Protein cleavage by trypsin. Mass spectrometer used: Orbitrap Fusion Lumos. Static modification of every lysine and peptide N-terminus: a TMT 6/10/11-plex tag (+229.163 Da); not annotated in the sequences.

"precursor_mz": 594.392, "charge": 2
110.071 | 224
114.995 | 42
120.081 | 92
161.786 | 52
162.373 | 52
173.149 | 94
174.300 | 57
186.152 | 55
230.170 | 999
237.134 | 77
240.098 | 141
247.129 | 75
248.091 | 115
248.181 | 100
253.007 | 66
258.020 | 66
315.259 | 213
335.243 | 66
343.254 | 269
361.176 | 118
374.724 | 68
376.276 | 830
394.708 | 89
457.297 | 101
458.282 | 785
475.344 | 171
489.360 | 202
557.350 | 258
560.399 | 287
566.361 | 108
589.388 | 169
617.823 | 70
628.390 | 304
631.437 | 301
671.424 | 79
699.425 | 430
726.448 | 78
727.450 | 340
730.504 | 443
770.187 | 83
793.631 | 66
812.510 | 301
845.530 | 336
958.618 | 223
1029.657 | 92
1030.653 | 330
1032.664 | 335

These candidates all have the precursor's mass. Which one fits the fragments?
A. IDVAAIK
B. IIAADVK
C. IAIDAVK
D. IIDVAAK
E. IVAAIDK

Best fit: A

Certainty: 0.99
Explained peaks: 230.170: cleaved tag | 315.259: a_1 | 343.254: b_1 | 376.276: y_1 | 458.282: b_2 | 489.360: y_2 | 557.350: b_3 | 560.399: y_3 | 628.390: b_4 | 631.437: y_4 | 699.425: b_5 | 730.504: y_5 | 812.510: b_6 | 845.530: y_6